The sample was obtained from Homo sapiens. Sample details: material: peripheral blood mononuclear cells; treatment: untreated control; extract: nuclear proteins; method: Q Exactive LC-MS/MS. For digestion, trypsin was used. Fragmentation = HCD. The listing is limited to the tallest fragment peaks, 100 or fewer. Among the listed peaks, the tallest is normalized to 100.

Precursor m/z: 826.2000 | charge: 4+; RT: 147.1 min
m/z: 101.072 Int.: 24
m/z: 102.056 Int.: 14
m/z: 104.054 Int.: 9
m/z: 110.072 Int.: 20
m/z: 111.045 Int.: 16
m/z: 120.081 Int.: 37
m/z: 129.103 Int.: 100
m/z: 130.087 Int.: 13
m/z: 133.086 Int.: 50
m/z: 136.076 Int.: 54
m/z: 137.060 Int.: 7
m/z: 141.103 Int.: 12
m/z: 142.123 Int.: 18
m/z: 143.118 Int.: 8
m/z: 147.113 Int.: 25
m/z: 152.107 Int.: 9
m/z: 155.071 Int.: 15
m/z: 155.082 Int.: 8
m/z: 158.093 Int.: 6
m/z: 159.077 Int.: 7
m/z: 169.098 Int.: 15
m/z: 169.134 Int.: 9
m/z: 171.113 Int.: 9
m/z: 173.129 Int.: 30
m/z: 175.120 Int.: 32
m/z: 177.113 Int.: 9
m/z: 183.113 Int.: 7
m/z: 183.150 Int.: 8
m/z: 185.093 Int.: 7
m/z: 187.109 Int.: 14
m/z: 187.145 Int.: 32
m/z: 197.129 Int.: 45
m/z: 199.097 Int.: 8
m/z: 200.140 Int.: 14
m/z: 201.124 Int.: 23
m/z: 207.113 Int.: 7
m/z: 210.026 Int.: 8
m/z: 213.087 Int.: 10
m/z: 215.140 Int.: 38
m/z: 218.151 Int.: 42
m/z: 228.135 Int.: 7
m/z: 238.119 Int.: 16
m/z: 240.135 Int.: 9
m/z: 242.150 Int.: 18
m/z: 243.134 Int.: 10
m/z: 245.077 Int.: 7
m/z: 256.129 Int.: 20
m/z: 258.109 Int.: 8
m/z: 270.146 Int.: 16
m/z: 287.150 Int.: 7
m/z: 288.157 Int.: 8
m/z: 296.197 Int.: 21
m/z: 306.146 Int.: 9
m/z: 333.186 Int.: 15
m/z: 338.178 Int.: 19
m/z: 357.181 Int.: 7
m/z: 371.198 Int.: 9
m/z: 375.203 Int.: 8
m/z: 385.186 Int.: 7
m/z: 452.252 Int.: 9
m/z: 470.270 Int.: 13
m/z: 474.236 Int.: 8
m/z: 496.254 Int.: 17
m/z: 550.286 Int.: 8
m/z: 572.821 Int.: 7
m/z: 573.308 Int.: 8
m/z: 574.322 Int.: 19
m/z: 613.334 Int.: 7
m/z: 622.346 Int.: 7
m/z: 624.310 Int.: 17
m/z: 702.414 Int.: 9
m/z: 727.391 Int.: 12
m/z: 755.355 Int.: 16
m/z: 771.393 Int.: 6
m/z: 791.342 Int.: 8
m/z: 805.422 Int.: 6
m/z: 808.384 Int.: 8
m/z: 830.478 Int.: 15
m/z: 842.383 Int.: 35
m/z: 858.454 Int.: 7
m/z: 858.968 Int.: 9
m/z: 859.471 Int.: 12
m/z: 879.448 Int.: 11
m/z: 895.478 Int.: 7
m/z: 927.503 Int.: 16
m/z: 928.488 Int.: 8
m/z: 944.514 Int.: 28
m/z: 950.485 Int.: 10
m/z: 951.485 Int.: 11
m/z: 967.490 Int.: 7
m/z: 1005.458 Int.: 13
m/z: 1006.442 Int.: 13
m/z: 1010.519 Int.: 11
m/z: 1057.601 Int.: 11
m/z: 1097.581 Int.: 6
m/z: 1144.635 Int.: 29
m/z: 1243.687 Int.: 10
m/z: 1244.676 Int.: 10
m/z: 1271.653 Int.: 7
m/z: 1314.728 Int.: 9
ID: LTVSSLQESGLKVNQPASFAVSLNGAKGAIDAK as its M+1 isotope, more likely than not; LTVSSLQESGLKVN[Deamidated]QPASFAVSLNGAKGAIDAK, less likely
Protein match: Filamin-A (FLNA, P21333)
Residues: 2335-2367
Protein's organism: Homo sapiens
Ion assignments for the leading candidate:
y1-H2O	129.103
b2-H2O	197.129
y2	218.151
b2	215.140
imm. F	120.081
a2	187.145
y12	1144.635
y10	944.514
y1	147.113
imm. Q	101.072
y2-NH3	201.124
b3-H2O	296.197
PAS internal	256.129
y6	574.322
GAI internal	242.150
TVS-H2O internal	270.146
PAS-H2O internal	238.119
y10-NH3	927.503
y9	830.478
imm. E	102.056
y2-H2O	200.140
KVNQ internal	470.270
y1-NH3	130.087
y18(2+) 13C	859.471
y11	1057.601
b12	1243.687
y18(2+)	858.968
ASF internal	306.146
y14	1314.728
y7	702.414
PASFA internal	474.236
TVS internal	288.157
b12(2+)	622.346
y12(2+)	572.821
b12-H2O(2+)	613.334
b8	858.454
b11-H2O	1097.581